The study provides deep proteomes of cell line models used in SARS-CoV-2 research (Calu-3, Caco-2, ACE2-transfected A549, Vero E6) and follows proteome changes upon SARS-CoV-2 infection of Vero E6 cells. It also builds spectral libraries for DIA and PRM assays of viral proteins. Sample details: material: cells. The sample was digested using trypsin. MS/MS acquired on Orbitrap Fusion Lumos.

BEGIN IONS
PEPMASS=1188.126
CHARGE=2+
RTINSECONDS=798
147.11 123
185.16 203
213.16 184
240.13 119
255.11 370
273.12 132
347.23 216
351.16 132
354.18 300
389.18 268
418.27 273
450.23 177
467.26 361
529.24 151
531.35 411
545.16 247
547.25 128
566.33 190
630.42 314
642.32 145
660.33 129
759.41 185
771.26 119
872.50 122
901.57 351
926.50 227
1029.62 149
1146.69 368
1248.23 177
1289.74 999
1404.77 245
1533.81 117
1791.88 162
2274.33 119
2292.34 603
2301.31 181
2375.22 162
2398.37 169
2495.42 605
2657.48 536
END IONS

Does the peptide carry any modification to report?
No, there is none to report.

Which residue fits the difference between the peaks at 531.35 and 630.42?
Delta = 99.07; match: valine (V) (residue mass 99.07).

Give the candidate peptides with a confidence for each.
VLNGTVEEEDPYQGTIVLATVK [very strong, 99%]

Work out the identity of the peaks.
1289.74  y12
531.35  y5
255.11  internal-NGT-H2O
467.26  b5-H2O
901.57  y9
630.42  y6
418.27  y4
389.18  internal-PYQ
1404.77  y13
347.23  y3
185.16  a2
566.33  b6-H2O
213.16  b2
2375.22  precursor
1791.88  y16
1029.62  y10
273.12  internal-NGT
660.33  internal-PYQGTI
547.25  internal-PYQGT
147.11  y1
1533.81  y14

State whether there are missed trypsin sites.
None.

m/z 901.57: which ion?
m/z 901.57 is due to y9, that is, the last 9 residues (GTIVLATVK), charge 1+.